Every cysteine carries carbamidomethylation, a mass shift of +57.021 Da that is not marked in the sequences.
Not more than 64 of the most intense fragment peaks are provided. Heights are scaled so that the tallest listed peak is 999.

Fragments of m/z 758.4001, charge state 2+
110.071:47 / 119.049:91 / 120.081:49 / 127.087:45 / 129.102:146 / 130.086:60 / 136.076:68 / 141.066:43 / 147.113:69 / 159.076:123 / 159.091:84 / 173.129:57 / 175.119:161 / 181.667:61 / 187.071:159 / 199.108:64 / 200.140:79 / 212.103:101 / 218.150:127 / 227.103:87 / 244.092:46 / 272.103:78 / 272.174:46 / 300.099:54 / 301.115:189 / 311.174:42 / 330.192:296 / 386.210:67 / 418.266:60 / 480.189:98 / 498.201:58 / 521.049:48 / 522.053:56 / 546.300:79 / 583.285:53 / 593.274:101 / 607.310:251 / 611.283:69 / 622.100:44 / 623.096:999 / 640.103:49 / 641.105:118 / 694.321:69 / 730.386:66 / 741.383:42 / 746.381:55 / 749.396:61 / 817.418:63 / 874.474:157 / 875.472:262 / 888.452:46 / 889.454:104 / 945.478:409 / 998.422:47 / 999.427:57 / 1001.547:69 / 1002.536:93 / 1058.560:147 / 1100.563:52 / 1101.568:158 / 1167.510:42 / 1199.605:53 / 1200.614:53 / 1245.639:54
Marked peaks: 175.119 (y1), 546.300 (y5), 746.381 (y7), 817.418 (y8), 888.452 (y9), 945.478 (y10), 1058.560 (y11), 749.396 (precursor-18(2+)), 159.091 (imm W)
First choice: IGTWIGAAAEGQVSR
Certainty: almost certain
Mass error: +1.0 ppm
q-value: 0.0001
From protein: Alkyl hydroperoxide reductase Rv2159c (Rv2159c, O06218)
Protein positions: 325-339
Species: Mycobacterium tuberculosis
Observed mass: 1514.786 Da
Order not fixed by the main ion series: I1-W4, A9-E10, G11-S14
Further peaks fit a co-eluting peptide: GENIPEPGIPESFK, 2+, precursor 757.38. Ions: 147.113 (y1), 187.071 (b2), 301.115 (b3), 607.310 (y5), 874.474 (y8), 1100.563 (y10)

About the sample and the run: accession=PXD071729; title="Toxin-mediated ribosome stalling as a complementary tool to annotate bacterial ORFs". Species sampled: Mycobacterium tuberculosis H37Rv. Protein cleavage by trypsin. Instrument for these spectra: Orbitrap Eclipse.